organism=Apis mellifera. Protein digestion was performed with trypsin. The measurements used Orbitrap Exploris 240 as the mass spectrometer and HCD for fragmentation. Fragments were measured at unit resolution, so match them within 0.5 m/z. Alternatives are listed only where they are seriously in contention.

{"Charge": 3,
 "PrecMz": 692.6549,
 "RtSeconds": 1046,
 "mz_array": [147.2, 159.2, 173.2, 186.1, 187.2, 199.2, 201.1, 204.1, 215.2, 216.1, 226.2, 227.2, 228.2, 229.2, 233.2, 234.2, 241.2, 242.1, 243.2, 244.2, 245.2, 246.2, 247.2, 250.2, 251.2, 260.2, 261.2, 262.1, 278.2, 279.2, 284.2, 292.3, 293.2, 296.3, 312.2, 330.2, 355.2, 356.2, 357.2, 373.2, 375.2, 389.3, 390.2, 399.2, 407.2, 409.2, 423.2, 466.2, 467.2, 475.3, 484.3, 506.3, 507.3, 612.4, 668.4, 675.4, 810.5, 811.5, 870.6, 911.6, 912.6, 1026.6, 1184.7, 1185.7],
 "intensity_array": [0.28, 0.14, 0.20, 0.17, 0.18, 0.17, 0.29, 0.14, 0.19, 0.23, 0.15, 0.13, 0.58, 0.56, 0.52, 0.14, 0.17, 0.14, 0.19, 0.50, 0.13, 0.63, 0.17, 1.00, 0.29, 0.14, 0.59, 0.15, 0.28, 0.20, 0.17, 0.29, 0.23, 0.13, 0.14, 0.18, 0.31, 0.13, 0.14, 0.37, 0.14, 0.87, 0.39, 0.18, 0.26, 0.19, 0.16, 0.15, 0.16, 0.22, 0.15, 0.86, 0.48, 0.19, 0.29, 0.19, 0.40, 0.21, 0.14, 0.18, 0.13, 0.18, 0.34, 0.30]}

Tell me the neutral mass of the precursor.
2074.943 Da, found by subtracting 1.00728 from the m/z and multiplying the difference by 3.

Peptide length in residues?
It contains 18 residues.

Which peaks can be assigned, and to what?
147.2 is y1 +K; 260.2 is y2 +I; 475.3 is y4 +SQ; 612.4 is y5 +H; 357.2 is y6++ +T; 810.5 is y7 +P; 911.6 is y8 +T; 1026.6 is y9 +D; 1184.7 is y11 +SA; 278.2 is b2 +NY; 407.2 is b3 +E; 261.2 is b2-NH3; 389.3 is b3-H2O; 250.2 is a2; 811.5 is y7 iso1; 912.6 is y8 iso1; 1185.7 is y11 iso1

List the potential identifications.
1. NYEENEISADTPTHSQIK (very high, 99%)

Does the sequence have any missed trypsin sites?
No.

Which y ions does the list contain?
y1, y2, y4, y5, y6, y7, y8, y9 and y11.

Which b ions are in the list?
b2 and b3.